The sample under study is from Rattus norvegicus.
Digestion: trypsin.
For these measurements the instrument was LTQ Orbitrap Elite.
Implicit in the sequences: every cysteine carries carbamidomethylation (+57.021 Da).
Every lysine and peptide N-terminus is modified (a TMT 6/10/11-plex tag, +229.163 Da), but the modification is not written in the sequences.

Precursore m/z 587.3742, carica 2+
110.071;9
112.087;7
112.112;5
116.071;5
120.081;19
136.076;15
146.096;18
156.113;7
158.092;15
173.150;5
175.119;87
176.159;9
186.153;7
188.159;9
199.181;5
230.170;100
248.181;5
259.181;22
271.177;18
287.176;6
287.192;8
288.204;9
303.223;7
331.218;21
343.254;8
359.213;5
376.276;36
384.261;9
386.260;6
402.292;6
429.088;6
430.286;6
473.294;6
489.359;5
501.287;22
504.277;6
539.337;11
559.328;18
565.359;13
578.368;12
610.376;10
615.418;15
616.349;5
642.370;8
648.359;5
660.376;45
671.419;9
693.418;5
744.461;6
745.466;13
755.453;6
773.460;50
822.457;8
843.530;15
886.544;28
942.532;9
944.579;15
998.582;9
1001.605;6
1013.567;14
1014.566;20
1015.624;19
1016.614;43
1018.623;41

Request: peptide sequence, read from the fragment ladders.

The precursor at m/z 587.3742 with charge 2+ has a neutral mass of 1172.734 Da.

y-ion ladder, read starting at the C-terminus, from H2O plus a proton (19.018):
y1 175.119: +156.101 = R
y2 288.204: +113.085 = L/I
y ion 615.418: +327.214 = a stretch of undetermined residues
y ion 744.461: +129.043 = E
y ion 843.530: +99.069 = V
Final y -> MH+: 330.21 = T with the terminal +229.16

b ions in order from the N-terminus, measured from a proton (1.007):
b1 331.218: +330.211 = T with the terminal +229.16
b2 430.286: +99.068 = V
b3 559.328: +129.042 = E
b4 660.376: +101.048 = T
b5 773.460: +113.084 = L/I
b6 886.544: +113.084 = L/I
Subtract the last b ion from the whole peptide (MH+, less water): 269.19 = a gap (could be L/I + R, in either order)

The peptide matched here is TVETLLLR; its mass is calculated as 1172.733 Da. Telling L from I takes more than these masses.

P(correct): 99%
Assignments:
m/z 230.17: intact tag
m/z 175.12: y(1)
m/z 773.46: b(5)
m/z 660.38: b(4)
m/z 886.54: b(6)
m/z 331.22: b(1)
m/z 271.18: y(2)-NH3
m/z 559.33: b(3)
m/z 158.09: y(1)-NH3
m/z 615.42: y(5)
m/z 843.53: y(7)
m/z 745.47: a(5)
m/z 578.37: prec-H2O++
m/z 288.20: y(2)
m/z 384.26: y(3)-NH3
m/z 642.37: b(4)-H2O
m/z 112.09: immonium R-NH3
m/z 303.22: a(1)
m/z 744.46: y(6)
m/z 430.29: b(2)
m/z 755.45: b(5)-H2O
m/z 402.29: a(2)